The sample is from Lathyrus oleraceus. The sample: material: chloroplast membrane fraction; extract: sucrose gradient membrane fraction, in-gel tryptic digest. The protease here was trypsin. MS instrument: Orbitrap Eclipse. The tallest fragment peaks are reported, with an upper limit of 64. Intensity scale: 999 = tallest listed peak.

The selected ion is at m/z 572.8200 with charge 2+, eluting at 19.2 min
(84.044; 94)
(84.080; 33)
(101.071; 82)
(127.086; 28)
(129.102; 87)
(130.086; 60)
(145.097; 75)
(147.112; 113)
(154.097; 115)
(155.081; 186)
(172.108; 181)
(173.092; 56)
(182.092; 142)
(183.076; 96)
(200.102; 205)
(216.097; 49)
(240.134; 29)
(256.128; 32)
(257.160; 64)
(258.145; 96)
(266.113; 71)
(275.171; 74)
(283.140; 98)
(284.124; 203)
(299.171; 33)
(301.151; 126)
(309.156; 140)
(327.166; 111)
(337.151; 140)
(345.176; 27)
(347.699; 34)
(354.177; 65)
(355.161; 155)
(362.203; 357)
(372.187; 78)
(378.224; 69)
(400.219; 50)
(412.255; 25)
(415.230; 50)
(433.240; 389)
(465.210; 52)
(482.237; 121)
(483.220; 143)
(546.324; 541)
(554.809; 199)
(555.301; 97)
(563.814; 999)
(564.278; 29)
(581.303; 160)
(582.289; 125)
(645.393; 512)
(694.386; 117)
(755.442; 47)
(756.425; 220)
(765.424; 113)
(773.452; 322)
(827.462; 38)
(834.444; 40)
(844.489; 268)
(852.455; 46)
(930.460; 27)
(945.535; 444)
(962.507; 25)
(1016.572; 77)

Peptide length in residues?
11 amino acid residues.

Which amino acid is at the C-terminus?
It is lysine (K).

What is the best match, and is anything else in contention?
QATAQVLASQK
Confidence in the match: high
Other possibilities: -

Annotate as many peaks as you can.
- imm Q-NH3, 84.044
- imm K-NH3, 84.080
- a1, 101.071
- y1-H2O, 129.102
- y1-NH3, 130.086
- int(AT-CO), 145.097
- y1, 147.112
- int(AT-H2O), 155.081
- a2, 172.108
- int(AT), 173.092
- b2-H2O, 182.092
- b2-NH3, 183.076
- b2, 200.102
- int(SQ), 216.097
- y2-H2O, 257.160
- y2-NH3, 258.145
- y2, 275.171
- b3-H2O, 283.140
- b3-NH3, 284.124
- int(AQV), 299.171
- b3, 301.151
- y3-NH3, 345.176
- b4-H2O, 354.177
- b4-NH3, 355.161
- y3, 362.203
- b4, 372.187
- y7-H2O++, 378.224
- int(TAQV), 400.219
- int(AQVL), 412.255
- y4-H2O, 415.230
- y4, 433.240
- b5-H2O, 482.237
- b5-NH3, 483.220
- y5, 546.324
- precursor-H2O++, 563.814
- b6-H2O, 581.303
- b6-NH3, 582.289
- y6, 645.393
- b7-H2O, 694.386
- y7-H2O, 755.442
- y7-NH3, 756.425
- b8-H2O, 765.424
- y7, 773.452
- y8-NH3, 827.462
- y8, 844.489
- b9-H2O, 852.455
- y9, 945.535
- y10, 1016.572

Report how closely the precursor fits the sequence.
The m/z calculates to 572.8197, so the error is +0.6 ppm.

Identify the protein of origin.
Membrane-associated protein VIPP1, chloroplastic (VIPP1, Q03943, Pisum sativum), residues 105 to 115.

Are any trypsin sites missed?
None were missed.

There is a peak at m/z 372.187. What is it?
The signal at m/z 372.187 is annotated b4: the first 4 residues (QATA), charge 1+.